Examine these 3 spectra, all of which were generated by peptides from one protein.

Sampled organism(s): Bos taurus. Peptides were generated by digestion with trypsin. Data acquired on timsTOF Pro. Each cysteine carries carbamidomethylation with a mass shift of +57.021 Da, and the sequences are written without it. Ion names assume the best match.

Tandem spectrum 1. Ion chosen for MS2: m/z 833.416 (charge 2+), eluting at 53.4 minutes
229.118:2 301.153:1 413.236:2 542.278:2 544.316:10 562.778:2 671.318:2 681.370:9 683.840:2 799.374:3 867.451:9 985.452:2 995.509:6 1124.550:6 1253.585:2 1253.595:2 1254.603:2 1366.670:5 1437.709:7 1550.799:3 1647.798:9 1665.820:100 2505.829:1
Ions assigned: 544.316 = y5+; 681.370 = y6+; 867.451 = y7+; 995.509 = y8+; 1124.550 = y9+; 562.778 = y9++; 1253.595 = y10+; 1366.670 = y11+; 683.840 = y11++; 1437.709 = y12+; 1550.799 = y13+; 229.118 = b2+; 413.236 = b4+; 542.278 = b5+; 671.318 = b6+; 799.374 = b7+; 985.452 = b8+; 1665.820 = p+; 1254.603 = y10+ isotope
Ranked matches:
1) DLALEEQWHGQAIR	99%

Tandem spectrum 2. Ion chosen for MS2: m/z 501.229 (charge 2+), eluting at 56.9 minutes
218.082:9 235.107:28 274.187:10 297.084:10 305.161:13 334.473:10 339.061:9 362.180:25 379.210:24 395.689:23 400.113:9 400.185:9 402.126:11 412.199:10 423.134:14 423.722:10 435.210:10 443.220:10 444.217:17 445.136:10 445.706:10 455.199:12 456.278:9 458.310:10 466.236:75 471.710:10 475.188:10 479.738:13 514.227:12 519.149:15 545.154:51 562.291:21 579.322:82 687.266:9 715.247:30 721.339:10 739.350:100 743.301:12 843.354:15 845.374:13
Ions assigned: 379.210 = y3+; 466.236 = y4+; 579.322 = y5+; 739.350 = y6+; 423.134 = b3+; 305.161 = y2-NH3+; 362.180 = y3-NH3+; 562.291 = y5-NH3+; 721.339 = y6-H2O+; 435.210 = y7-NH3++; 235.107 = a2+
Ranked matches:
1) DFCISGFR	99%

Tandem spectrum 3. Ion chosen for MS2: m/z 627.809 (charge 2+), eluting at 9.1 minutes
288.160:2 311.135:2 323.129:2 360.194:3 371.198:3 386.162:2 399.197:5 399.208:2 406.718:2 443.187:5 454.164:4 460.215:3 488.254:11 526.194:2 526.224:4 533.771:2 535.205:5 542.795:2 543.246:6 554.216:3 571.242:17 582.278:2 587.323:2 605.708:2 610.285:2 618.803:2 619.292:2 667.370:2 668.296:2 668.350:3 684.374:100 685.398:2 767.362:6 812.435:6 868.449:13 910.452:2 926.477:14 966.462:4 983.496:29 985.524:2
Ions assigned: 360.194 = y3+; 488.254 = y4+; 587.323 = y5+; 684.374 = y6+; 812.435 = y7+; 406.718 = y7++; 926.477 = y9+; 983.496 = y10+; 386.162 = b5+; 443.187 = b6+; 571.242 = b7+; 668.296 = b8+; 767.362 = b9+; 966.462 = b11+; 311.135 = b4-H2O+; 554.216 = b7-NH3+; 543.246 = a7+; 618.803 = p-H2O++; 619.292 = p-NH3++
Ranked matches:
1) GDVGGGQPVQANR	99%

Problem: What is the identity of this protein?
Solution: 1-aminocyclopropane-1-carboxylate synthase homolog (inactive) like (ACCSL, A0AAA9T1J8).

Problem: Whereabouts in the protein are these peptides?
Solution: DLALEEQWHGQAIR (188-201), GDVGGGQPVQANR (239-251), DFCISGFR (533-540).

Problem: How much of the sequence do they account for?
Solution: Coverage by residue: 35 of 723 (5%).